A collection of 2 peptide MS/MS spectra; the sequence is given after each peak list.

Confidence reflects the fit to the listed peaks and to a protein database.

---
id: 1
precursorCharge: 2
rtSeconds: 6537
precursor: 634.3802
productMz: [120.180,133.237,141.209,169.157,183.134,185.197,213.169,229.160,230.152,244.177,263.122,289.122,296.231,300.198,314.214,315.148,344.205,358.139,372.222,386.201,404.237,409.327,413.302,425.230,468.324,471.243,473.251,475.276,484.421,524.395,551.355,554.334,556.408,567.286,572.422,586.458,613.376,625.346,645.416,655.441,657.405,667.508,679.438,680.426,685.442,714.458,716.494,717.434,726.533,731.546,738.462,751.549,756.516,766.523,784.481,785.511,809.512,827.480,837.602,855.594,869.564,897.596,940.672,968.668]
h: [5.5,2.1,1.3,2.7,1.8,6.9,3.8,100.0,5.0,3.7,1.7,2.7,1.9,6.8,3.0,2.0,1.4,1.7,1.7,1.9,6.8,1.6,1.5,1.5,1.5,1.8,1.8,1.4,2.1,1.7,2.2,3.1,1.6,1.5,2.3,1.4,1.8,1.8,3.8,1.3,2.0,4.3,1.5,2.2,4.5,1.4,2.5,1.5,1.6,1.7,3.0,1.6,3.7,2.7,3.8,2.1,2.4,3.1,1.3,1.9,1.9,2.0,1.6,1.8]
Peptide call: LVTLEEVLAAPL (prob. 0.90)
Molecular formula: C59H102N12O18; Mass error: +1.8 ppm; Order not shown by the fragments: L1-T3, L4-A9, P11-L12
Peaks accounted for: y2 229.160; y3 300.198; b3 314.214; internal-LEEV 471.243

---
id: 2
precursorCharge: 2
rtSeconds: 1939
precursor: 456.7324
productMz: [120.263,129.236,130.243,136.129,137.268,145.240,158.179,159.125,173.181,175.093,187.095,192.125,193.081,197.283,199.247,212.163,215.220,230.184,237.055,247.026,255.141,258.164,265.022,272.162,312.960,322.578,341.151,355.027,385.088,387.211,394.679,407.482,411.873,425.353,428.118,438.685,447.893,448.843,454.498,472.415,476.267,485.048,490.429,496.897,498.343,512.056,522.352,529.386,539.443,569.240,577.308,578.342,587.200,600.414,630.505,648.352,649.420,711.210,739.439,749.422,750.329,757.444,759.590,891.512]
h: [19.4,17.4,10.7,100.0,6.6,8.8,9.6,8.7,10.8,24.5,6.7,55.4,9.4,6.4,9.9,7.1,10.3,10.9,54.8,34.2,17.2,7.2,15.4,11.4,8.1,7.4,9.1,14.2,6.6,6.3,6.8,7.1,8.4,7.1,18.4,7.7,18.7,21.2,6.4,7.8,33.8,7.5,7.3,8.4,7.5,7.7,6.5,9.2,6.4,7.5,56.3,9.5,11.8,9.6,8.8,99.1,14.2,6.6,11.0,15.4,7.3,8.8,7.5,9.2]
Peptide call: YTATGFPR (prob. 0.95)
Molecular formula: C42H61N11O12; Mass error: +0.1 ppm; Organism: Methylorubrum extorquens; Order not shown by the fragments: G5-F6, P7-R8
Peaks accounted for: y2-NH3 255.141; y2 272.162; y4 476.267; y5 577.308; y6 648.352; y7 749.422

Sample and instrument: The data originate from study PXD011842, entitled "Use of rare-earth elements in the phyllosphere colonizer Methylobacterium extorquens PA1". Species sampled: Methylorubrum extorquens PA1. Sample details: strain: PA1; material: bacterial cells. Protease used: trypsin. MS2 spectra: HCD, acquired on Orbitrap Fusion.